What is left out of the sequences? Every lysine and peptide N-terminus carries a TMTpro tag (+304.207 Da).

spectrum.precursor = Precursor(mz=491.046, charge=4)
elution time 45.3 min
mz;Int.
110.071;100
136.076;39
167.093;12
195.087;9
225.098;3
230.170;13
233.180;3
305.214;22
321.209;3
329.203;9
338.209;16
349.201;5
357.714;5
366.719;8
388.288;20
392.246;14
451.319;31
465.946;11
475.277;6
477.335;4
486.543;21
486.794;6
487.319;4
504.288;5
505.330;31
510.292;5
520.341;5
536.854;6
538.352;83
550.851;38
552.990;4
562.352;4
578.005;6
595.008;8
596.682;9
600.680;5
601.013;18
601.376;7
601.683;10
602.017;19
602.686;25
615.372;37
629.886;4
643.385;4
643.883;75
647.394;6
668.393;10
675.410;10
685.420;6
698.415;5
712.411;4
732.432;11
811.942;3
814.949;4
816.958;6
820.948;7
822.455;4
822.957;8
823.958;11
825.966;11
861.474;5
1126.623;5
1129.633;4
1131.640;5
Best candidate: SLYKEGHSK (99%)
Mods: only the fixed ones | Elemental formula: C70[13C]21H148N16[15N]6O24 | Calculated mass: 1960.1563 Da | Intensity explained: 71% | Bond coverage: 8 of 8 | Neutral mass: 1960.155 Da | Order not fixed by the main ion series: none
Assigned peaks: 110.07 immonium H, 136.08 immonium Y, 167.09 GH-CO internal, 195.09 GH internal, 225.10 HS internal, 305.21 cleaved tag, 329.20 y3-H2O++, 338.21 y3++, 357.71 y4-H2O++, 366.72 y4++, 392.25 b1, 451.32 y1, 475.28 b7+++, 477.34 a2, 486.54 precursor-H2O++++, 486.79 precursor-NH3++++, 487.32 b2-H2O, 504.29 b8+++, 505.33 b2, 520.34 y2-H2O, 538.35 y2, 550.85 b4++, 562.35 KE internal, 615.37 b5++, 643.88 b6++, 647.39 y6++, 668.39 b3, 675.41 y3, 712.41 b7++, 732.43 y4, 861.47 y5

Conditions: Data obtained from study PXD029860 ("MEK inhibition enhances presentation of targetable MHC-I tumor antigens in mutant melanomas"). The origin of the sample is Homo sapiens. Peptides were generated by digestion with trypsin. How were the spectra acquired? On Orbitrap Exploris 480, using HCD.